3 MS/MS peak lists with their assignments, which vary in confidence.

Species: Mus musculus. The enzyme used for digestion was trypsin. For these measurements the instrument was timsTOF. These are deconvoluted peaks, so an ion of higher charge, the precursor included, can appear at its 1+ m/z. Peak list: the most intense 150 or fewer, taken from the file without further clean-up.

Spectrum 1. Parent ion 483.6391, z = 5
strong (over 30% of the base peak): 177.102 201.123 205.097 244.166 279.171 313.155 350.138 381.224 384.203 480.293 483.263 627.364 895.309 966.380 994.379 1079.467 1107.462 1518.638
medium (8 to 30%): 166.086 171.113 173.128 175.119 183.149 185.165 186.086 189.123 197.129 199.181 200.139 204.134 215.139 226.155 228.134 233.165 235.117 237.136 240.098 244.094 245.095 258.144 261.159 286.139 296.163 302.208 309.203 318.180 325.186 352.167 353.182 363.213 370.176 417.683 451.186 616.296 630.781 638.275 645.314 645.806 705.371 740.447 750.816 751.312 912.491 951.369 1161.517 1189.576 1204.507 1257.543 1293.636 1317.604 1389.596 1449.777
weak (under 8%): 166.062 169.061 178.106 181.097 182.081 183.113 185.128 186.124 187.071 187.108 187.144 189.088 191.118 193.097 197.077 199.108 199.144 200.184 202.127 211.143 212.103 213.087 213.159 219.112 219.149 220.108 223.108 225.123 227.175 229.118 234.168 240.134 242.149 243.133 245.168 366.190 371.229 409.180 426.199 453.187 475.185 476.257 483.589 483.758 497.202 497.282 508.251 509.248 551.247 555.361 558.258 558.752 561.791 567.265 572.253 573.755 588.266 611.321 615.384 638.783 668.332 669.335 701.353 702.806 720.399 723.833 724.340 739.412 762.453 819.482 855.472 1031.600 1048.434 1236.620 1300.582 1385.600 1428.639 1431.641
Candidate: GVEEGQEQVIPINAGDLFVHPK with a calcium ion in place of two protons (+37.947 Da); the site is not settled - probable
Protein match: Chymotrypsin-like elastase family member 3B (Cela3b, Q9CQ52)
Interpreted peaks: 966.38 a9; 1107.46 b10; 244.17 y2; 627.36 y5; 994.38 b9; 895.31 b8; 384.20 int FVH; 1079.47 a10; 480.29 y4; 381.22 y3; 1317.60 b12; 912.49 y8; 1204.51 b11; 226.16 y2-18; 286.14 b3; 258.14 a3; 740.45 y6; 363.21 y3-18; 244.09 int AGD; 325.19 int PIN; 1431.64 b13; 855.47 y7; 245.17 y2 iso1; 1300.58 b12-17; 191.12 y3(2+)

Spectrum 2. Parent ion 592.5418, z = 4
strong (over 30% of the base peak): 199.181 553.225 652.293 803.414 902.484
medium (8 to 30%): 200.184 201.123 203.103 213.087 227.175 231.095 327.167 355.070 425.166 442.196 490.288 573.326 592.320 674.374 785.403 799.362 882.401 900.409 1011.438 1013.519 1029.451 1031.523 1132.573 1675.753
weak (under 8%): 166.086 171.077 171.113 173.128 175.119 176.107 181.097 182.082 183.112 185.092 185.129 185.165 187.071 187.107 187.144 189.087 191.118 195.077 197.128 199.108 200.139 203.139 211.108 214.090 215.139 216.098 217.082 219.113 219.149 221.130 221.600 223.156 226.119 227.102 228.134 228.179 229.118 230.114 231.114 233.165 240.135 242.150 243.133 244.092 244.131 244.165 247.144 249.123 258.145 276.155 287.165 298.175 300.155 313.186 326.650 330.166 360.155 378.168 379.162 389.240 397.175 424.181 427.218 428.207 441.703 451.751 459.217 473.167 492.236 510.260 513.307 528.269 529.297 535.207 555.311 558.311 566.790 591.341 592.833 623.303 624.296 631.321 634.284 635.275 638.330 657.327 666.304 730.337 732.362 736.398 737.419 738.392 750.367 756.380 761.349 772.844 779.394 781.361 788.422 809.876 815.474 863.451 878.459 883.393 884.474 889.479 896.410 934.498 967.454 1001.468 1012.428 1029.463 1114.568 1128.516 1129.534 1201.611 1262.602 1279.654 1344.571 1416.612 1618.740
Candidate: no confident match

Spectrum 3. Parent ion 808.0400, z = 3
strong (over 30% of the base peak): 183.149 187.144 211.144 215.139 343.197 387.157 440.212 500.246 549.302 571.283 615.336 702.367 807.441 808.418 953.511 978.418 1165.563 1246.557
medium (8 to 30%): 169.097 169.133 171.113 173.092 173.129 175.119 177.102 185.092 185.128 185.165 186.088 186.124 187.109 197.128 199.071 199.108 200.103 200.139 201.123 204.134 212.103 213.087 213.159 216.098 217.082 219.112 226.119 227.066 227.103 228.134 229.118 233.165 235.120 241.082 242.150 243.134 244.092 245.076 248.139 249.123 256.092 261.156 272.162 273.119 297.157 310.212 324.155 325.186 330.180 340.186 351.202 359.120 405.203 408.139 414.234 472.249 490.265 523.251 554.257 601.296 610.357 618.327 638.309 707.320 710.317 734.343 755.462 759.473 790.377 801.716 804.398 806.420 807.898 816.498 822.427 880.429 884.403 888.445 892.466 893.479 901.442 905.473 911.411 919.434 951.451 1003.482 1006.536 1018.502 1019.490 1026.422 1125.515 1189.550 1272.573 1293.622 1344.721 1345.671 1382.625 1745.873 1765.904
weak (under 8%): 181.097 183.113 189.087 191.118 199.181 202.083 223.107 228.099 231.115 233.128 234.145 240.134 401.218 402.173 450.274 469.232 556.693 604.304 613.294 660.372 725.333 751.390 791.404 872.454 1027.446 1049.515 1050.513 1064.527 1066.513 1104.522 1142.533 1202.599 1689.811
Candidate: (cam)-TNNIAYEDVVGGEDWSPIEEK - likely
Interpreted peaks: 615.34 y5; 500.25 b4; 1246.56 y11; 571.28 b5; 702.37 y6; 978.42 b8; 387.16 b3; 888.45 y7; 1189.55 y10; 256.09 b2-17; 273.12 b2; 734.34 b6; 1003.48 y8; 472.25 a4; 405.20 y3; 340.19 int PIE; 244.09 int GGE; 408.14 int YED; 554.26 b5-17; 359.12 int GGED; 1272.57 b12-18; 469.23 int PIEE